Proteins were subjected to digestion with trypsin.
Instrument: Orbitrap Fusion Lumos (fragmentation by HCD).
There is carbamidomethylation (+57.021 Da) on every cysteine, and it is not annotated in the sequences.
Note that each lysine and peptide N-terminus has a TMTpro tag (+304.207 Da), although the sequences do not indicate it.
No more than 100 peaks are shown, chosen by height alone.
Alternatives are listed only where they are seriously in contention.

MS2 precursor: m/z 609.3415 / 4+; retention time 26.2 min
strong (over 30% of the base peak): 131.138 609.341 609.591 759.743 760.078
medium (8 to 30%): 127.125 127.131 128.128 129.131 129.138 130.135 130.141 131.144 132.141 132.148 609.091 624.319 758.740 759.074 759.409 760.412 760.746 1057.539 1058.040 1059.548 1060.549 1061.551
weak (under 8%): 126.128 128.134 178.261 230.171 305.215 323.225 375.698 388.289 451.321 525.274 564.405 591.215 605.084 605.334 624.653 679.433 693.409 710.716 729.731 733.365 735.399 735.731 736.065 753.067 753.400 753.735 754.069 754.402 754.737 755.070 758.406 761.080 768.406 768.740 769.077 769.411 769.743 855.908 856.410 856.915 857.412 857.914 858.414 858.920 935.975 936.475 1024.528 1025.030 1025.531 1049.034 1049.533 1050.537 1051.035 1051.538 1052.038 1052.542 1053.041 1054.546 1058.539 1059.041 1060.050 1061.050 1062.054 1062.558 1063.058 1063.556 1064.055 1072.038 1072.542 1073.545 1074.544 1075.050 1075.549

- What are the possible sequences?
  CREVAENCKDIK
Confidence in the match: 0.99

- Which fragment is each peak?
  126.128: reporter ion | 127.125: reporter ion | 127.131: reporter ion | 128.128: reporter ion | 128.134: reporter ion | 129.131: reporter ion | 129.138: reporter ion | 130.135: reporter ion | 130.141: reporter ion | 131.138: reporter ion | 131.144: reporter ion | 132.141: reporter ion | 132.148: reporter ion | 305.215: tag ion | 375.698: b3^2 | 451.321: y1 | 525.274: b6^2 | 564.405: y2 | 605.084: parent-17^4 | 605.334: y10^3 | 609.341: parent^4 | 609.591: parent^4 M+1 | 624.319: b10^3 | 624.653: b10^3 M+1 | 679.433: y3 | 693.409: y6^2 | 733.365: b3-17 | 935.975: b10^2 | 936.475: b10^2 M+1 | 1049.533: b6 | 1050.537: b6 M+1

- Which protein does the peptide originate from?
  Isocitrate dehydrogenase [NAD] subunit alpha, mitochondrial (Idh3a, Q9D6R2), residues 215 to 226.

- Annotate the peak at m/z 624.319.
  The identity of the m/z 624.319 peak is b10^3: the first 10 residues (CREVAENCKD), charge 3+.